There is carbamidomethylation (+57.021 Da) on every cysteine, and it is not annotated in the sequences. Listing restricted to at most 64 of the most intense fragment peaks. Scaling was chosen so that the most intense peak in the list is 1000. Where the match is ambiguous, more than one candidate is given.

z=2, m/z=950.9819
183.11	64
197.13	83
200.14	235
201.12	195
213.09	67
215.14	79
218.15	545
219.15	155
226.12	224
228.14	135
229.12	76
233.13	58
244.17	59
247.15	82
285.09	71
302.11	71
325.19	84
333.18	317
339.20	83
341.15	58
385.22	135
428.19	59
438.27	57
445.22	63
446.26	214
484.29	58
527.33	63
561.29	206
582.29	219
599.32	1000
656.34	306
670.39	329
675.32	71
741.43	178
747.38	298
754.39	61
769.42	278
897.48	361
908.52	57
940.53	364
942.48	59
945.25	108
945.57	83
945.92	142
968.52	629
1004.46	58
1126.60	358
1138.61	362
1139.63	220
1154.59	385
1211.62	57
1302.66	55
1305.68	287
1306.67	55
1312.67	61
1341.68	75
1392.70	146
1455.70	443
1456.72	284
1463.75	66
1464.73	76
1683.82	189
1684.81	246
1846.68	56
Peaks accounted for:
y2 218.15
y3 333.18
y4 446.26
y5 561.29
y6 747.38
y11 1302.66
b3 385.22
b4 484.29
b5 599.32
b6 656.34
b7 769.42
b8 897.48
b9 968.52
b10 1154.59
b12 1455.70
b14 1683.82
y2-H2O 200.14
y2-NH3 201.12
b5-NH3 582.29
a7 741.43
a9 940.53
a10 1126.60
parent-NH3++ 942.48
internal VE 229.12
internal WD 302.11
Call: RVEVDGIQAWWDLDAK (confidence 99%)
Calculated monoisotopic mass: 1899.9479 Da | Cleavages seen: 12 of 15 | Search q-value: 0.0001
Probably co-isolated: LPQVASPLTFATEEEIR, 2+, precursor 951.01. Ions: b3 339.20, b4 438.27, y12 1392.70, y13 1463.75

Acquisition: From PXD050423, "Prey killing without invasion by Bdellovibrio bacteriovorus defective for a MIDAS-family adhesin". Experimental condition: organism: Escherichia coli prey with Bdellovibrio bacteriovorus predator; strain: B. bacteriovorus HD100 Δbd0875 on E. coli S17-1; material: empty bdelloplasts enriched by Percoll gradient; genotype: predator deletion of bd0875 (MIDAS adhesin). For digestion, trypsin was used. Measured on Q Exactive (HCD).